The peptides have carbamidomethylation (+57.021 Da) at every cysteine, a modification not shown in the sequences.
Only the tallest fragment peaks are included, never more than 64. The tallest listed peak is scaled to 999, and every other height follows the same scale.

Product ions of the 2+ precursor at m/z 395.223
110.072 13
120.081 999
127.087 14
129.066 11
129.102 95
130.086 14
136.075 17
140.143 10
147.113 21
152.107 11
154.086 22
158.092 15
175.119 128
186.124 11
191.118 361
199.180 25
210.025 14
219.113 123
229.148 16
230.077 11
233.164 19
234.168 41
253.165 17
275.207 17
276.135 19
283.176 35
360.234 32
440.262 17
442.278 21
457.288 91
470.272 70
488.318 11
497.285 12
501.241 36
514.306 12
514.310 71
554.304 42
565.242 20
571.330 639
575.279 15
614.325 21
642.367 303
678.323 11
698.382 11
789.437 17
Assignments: y1 at 175.119, y3 at 360.234, y4 at 457.288, y4++ at 229.148, y5 at 514.310, y6 at 571.330, y7 at 642.367, b2 at 219.113, b3 at 276.135, y1-NH3 at 158.092, y4-NH3 at 440.262, y5-NH3 at 497.285, y6-NH3 at 554.304, a2 at 191.118, precursor at 789.437, int(AG) at 129.066, int(GK) at 186.124, int(PGK) at 283.176, immonium F at 120.081
Rank 1: FAGGPGKR - very strong, 99%
Chemical formula: C35H56N12O9; Share of listed intensity explained: 83%; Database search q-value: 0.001; Protein: Phycobilisome rod-core linker polypeptide (Synpcc7942_2030, Q31LK9); Protein positions: 196-203; Observed mass: 788.431 Da; Peptide ends: one end was not made by the enzyme

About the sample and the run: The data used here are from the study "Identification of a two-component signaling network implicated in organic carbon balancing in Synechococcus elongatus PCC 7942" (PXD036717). Sample origin: Synechococcus elongatus PCC 7942 = FACHB-805. Sample details: strain: PCC 7942; material: cells; genotype: sucrose export strain (CscB-SPS); extract: streptavidin-enriched biotinylated proteins; comparison: ManS-APEX2 bait versus parent strain without fusion. Proteolysis: trypsin. Recorded on Q Exactive. Fragments with a clear isotope pattern were recalculated as singly charged ions.